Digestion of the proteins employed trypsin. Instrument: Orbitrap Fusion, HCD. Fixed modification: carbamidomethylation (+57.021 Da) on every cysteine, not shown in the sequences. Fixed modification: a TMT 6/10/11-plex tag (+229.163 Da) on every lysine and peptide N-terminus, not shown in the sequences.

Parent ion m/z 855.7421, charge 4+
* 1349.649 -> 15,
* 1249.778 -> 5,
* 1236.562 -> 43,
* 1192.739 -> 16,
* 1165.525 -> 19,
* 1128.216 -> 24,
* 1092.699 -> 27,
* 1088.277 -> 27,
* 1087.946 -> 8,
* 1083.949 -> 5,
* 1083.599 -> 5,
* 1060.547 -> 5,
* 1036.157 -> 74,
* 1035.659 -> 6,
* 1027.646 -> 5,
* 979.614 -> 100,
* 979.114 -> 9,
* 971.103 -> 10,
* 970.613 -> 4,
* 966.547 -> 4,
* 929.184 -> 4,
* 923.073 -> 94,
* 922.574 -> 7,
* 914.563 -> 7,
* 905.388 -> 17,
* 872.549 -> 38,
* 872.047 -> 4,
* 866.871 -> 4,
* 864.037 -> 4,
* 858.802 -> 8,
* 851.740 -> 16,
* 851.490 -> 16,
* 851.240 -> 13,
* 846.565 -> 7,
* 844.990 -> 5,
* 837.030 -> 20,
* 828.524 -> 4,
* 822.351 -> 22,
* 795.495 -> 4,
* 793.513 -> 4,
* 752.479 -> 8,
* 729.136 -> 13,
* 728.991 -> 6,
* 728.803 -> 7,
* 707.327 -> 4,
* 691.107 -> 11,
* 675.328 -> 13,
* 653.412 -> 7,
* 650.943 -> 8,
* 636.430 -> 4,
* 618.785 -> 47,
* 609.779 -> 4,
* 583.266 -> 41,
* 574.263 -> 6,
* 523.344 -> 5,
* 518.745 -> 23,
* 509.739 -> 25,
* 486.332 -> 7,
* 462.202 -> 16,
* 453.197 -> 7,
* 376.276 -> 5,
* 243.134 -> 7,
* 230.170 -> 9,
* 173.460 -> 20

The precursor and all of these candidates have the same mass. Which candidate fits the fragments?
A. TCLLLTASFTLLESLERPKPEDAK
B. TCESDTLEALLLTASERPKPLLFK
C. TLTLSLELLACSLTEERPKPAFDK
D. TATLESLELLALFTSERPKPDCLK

TCESDTLEALLLTASERPKPLLFK, choice B. Matching the b and y ions to the spectrum gives 1 for A, 30 for B, 1 for C and 1 for D.

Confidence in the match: almost certain, 99%
Peak assignments: 230.170 (intact tag), 243.134 (LE internal), 376.276 (y1), 486.332 (y8^3), 523.344 (y2), 636.430 (y3), 650.943 (y7^2), 653.412 (y13^3), 691.107 (y14^3), 707.327 (b4), 728.803 (y15^3), 728.991 (y8^2), 729.136 (y15^3 M+1), 752.479 (y16^3), 793.513 (y9^2), 795.495 (y17^3), 822.351 (b5), 828.524 (y10-NH3^2), 837.030 (y10^2), 846.565 (y5), 851.240 (parent-H2O^4), 851.490 (parent-NH3^4), 851.740 (parent-NH3^4 M+1), 858.802 (b19^3), 864.037 (y11-NH3^2), 866.871 (y19^3), 872.549 (y11^2), 905.388 (b6-H2O), 914.563 (y12-NH3^2), 923.073 (y12^2), 966.547 (b22^3), 970.613 (y13-H2O^2), 971.103 (y13-NH3^2), 979.614 (y13^2), 1027.646 (y14-NH3^2), 1036.157 (y14^2), 1060.547 (b17^2), 1092.699 (y15^2), 1128.216 (y16^2), 1165.525 (b8), 1192.739 (y17^2), 1236.562 (b9), 1349.649 (b10)